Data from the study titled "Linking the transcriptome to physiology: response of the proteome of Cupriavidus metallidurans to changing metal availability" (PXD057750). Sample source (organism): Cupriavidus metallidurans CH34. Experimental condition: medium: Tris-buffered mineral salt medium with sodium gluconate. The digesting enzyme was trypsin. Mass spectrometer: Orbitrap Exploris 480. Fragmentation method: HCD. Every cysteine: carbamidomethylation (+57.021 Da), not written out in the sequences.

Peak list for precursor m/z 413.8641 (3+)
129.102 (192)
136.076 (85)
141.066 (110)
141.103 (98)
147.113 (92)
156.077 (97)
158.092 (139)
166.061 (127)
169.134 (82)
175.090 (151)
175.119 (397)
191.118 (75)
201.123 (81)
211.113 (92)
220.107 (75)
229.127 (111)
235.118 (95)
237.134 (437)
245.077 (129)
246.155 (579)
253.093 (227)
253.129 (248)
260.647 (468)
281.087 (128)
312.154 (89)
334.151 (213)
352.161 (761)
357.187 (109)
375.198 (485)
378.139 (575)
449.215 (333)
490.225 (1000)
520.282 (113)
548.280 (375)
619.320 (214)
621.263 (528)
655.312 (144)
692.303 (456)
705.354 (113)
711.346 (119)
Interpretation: VHDPVAMDEAR (prob. 99%)
Modifications: none; Formula: C51H82N16O18S; Monoisotopic mass: 1238.5714 Da; Intensity explained: 66%; Bonds covered: 9 of 10; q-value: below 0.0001; Protein's organism: Cupriavidus metallidurans
Peak identities:
129.102 (192) (?)
136.076 (85) (?)
141.066 (110) (?)
141.103 (98) (?)
147.113 (92) (?)
156.077 (97) (?)
158.092 (139) (y1-NH3+)
166.061 (127) (?)
169.134 (82) (?)
175.090 (151) (?)
175.119 (397) (y1+)
191.118 (75) (?)
201.123 (81) (?)
211.113 (92) (?)
220.107 (75) (?)
229.127 (111) (y2-NH3+)
235.118 (95) (?)
237.134 (437) (b2+)
245.077 (129) (int(DE))
246.155 (579) (y2+)
253.093 (227) (int(HD))
253.129 (248) (?)
260.647 (468) (?)
281.087 (128) (?)
312.154 (89) (int(DPV))
334.151 (213) (b3-H2O+)
352.161 (761) (b3+)
357.187 (109) (y3-H2O+)
375.198 (485) (y3+)
378.139 (575) (?)
449.215 (333) (b4+)
490.225 (1000) (y4+)
520.282 (113) (?)
548.280 (375) (b5+)
619.320 (214) (b6+)
621.263 (528) (y5+)
655.312 (144) (?)
692.303 (456) (y6+)
705.354 (113) (?)
711.346 (119) (?)